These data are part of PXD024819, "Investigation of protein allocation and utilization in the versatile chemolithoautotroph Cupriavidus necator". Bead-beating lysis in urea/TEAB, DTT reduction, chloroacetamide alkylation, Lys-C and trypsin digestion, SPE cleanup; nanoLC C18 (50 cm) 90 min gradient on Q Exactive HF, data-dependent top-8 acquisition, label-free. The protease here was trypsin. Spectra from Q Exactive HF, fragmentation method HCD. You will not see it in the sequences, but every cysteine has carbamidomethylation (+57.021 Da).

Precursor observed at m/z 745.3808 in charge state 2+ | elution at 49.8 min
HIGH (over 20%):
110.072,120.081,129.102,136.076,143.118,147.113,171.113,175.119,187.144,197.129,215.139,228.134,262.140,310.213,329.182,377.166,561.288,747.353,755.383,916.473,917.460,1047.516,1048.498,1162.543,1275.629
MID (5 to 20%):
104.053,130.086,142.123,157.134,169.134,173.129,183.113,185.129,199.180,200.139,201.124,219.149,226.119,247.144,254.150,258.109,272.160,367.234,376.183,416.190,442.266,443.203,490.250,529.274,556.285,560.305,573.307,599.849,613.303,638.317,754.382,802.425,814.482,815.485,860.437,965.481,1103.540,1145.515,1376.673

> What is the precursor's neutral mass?
1488.747 Da, calculated as (m/z − 1.00728) × 2.

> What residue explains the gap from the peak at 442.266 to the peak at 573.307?
The difference is 131.041, which corresponds to methionine (M), residue mass 131.040.

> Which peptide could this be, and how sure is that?
  ITLNMGLGEAIN[Deamidated]DK, very high

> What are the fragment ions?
{"917.460": "y9", "187.144": "a2", "215.139": "b2", "1162.543": "y11", "747.353": "y7", "197.129": "b2-H2O", "377.166": "y3", "310.213": "b3-H2O", "1048.498": "y10", "262.140": "y2", "1275.629": "y12", "228.134": "int LN", "129.102": "y1-H2O", "329.182": "int TLN", "147.113": "y1", "561.288": "y5", "143.118": "int GL-CO", "171.113": "int GL", "490.250": "y4", "860.437": "y8", "638.317": "y12^2", "157.134": "int AI-CO", "556.285": "b5-NH3", "442.266": "b4", "185.129": "int AI", "1376.673": "y13", "573.307": "b5", "1145.515": "y11-NH3", "104.053": "immonium M", "130.086": "y1-NH3", "613.303": "b6-NH3", "200.139": "int LN-CO", "258.109": "int GEA"}

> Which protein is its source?
Large ribosomal subunit protein uL5 (rplE, Q0K631), residues 35 to 48.

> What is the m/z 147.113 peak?
The ion at m/z 147.113 is y1, corresponding to the last residue (K), charge 1+.

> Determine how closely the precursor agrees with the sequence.
The theoretical m/z is 745.3820, which gives an error of -1.6 ppm.

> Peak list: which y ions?
y1, y2, y3, y4, y5, y7, y8, y9, y10, y11, y12 and y13.